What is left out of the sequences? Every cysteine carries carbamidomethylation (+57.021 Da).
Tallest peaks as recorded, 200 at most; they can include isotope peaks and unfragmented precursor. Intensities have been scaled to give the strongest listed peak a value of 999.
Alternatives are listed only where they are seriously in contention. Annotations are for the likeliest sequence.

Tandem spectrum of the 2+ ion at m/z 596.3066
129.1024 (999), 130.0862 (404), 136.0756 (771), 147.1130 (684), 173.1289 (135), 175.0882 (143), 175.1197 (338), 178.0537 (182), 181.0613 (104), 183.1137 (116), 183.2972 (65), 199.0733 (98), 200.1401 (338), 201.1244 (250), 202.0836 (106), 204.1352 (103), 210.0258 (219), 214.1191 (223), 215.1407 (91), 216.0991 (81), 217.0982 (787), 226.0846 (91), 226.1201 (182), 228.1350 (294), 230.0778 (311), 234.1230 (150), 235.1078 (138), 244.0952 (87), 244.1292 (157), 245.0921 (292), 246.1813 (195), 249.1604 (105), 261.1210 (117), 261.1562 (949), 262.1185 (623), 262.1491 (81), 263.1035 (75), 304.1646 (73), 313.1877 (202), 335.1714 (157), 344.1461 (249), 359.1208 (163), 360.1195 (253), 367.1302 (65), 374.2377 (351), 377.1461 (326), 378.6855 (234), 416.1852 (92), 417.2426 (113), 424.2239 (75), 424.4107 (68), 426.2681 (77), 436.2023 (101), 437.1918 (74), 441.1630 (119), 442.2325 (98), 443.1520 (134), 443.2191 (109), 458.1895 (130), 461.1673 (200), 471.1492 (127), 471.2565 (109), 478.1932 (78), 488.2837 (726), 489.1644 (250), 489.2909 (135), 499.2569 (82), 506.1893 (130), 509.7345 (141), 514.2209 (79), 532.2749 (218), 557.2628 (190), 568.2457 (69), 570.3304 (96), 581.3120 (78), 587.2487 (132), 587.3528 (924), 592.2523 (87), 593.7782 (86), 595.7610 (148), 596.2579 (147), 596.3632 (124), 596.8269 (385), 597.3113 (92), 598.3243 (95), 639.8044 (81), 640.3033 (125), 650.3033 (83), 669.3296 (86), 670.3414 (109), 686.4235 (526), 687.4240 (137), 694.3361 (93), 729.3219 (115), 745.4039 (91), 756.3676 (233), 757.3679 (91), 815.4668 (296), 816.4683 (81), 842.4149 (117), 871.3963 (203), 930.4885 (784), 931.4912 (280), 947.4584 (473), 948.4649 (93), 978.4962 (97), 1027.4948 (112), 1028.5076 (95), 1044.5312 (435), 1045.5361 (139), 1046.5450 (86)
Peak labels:
y1 147.1130
y2 261.1562
y3 374.2377
y4 488.2837
y5 587.3528
y6 686.4235
y7 815.4668
y8 930.4885
y9 1044.5312
b2 262.1185
b3 377.1461
b4 506.1893
y1-H2O 129.1024
y1-NH3 130.0862
y2-NH3 244.1292
y4-NH3 471.2565
y5-NH3 570.3304
b2-NH3 245.0921
b3-NH3 360.1195
b4-NH3 489.1644
b5-H2O 587.2487
b9-H2O 1027.4948
a2 234.1230
a4 478.1932
NI-CO internal 200.1401
ND-CO internal 202.0836
VN internal 214.1191
NI internal 228.1350
ND internal 230.0778
VVN internal 313.1877
DEV internal 344.1461
NDE internal 359.1208
EVVN internal 442.2325
NDEV internal 458.1895
y4 iso1 489.2909
y6 iso1 687.4240
y7 iso1 816.4683
y8 iso1 931.4912
y9 iso1 1045.5361
y9 iso2 1046.5450
Possible peptides:
* FNDEVVNINK, 99%
Modified residues: none
Theoretical neutral mass: 1190.5932 Da
Bonds covered: 9 of 9
Observed mass: 1190.599 Da
Order taken from the database: none

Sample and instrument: Experimental condition: organism: Plasmodium falciparum; strain: NF54; extract: streptavidin pull-down of biotinylated proteins; method: nanoLC-MS/MS Orbitrap Exploris 480 DDA positive mode. Protease: trypsin. The spectra were recorded with HCD fragmentation.